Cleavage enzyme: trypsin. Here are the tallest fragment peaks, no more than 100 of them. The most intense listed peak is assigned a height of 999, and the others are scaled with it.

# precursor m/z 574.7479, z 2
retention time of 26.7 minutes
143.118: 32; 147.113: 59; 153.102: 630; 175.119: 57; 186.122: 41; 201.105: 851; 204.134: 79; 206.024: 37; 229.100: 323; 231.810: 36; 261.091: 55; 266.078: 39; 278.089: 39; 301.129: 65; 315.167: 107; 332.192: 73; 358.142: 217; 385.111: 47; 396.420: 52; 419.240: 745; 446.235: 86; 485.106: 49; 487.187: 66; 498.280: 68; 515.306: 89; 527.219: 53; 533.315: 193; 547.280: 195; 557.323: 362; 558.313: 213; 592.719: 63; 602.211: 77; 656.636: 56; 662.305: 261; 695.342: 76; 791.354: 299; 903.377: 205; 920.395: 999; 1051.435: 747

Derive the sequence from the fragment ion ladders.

The precursor appears at m/z 574.7479 with charge 2+; its neutral mass is 1147.481 Da.

From the C-terminus, the y series, with water plus one proton (19.018) as its origin:
y1 147.113: +128.095 = K
y2 204.134: +57.021 = G
y3 332.192: +128.058 = Q
y4 446.235: +114.043 = N
y5 547.280: +101.045 = T
y6 662.305: +115.025 = D
y7 791.354: +129.049 = E
y8 920.395: +129.041 = E
y9 1051.435: +131.040 = M
Final y -> MH+: 97.05 = P

b series, N-terminal residue first, counted from a proton (1.007):
b2 229.100: +228.093 = perhaps D + L/I, or E + V, or M + P, or N + N (order unknown)
b3 358.142: +129.042 = E
b4 487.187: +129.045 = E
b5 602.211: +115.024 = D

The sequence assigned to this spectrum is PMEEDTNQGK, and its computed mass is 1147.482 Da.

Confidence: 99%
Fragment assignments:
y1 147.113
y2-18 186.122
a2 201.105
y2 204.134
b2 229.100
int ME 261.091
y3-17 315.167
y3 332.192
b3 358.142
y4 446.235
b4 487.187
y5 547.280
b5 602.211
y6 662.305
y7 791.354
y8 920.395
y9 1051.435